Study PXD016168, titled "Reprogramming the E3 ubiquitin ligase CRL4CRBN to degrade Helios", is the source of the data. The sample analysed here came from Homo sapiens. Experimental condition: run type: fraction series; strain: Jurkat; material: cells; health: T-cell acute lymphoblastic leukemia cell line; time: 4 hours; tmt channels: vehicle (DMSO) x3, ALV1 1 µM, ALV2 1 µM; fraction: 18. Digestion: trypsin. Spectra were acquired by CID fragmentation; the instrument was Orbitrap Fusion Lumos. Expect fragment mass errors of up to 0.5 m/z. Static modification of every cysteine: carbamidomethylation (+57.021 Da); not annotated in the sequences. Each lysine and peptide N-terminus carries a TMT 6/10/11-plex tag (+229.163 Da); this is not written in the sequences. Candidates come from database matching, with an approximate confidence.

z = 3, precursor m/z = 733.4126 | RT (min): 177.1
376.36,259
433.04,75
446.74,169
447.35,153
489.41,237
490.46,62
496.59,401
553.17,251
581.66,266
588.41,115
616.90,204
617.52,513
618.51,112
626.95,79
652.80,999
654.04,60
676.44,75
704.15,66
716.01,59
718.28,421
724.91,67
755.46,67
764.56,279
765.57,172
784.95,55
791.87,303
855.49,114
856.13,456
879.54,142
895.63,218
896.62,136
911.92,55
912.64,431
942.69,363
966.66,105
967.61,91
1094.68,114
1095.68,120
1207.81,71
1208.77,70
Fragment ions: y_1 at 376.36 | y_2 at 489.41 | y_3 at 617.52 | y_4 at 764.56 | y_5 at 895.63 | y_6 at 966.66 | y_8 at 1094.68 | y_9 at 1207.81 | b_5 at 755.46 | b_6 2+ at 446.74 | b_7 2+ at 496.59 | b_8 2+ at 553.17 | b_9 2+ at 581.66 | b_10 2+ at 616.90 | b_11 2+ at 652.80 | b_12 2+ at 718.28 | b_13 2+ at 791.87 | b_14 2+ at 855.49 | b_15 2+ at 911.92 | y_2 iso1 at 490.46 | y_3 iso1 at 618.51 | y_4 iso1 at 765.57 | y_5 iso1 at 896.62
Candidate: AYYAGHVLGAAMFQIK [confident]
Modified residues: only the fixed ones
Calculated monoisotopic mass: 2197.2124 Da
Matched intensity: 69%
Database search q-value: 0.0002
Precursor neutral mass: 2197.216 Da
Residues whose order the peaks leave open: A1-G5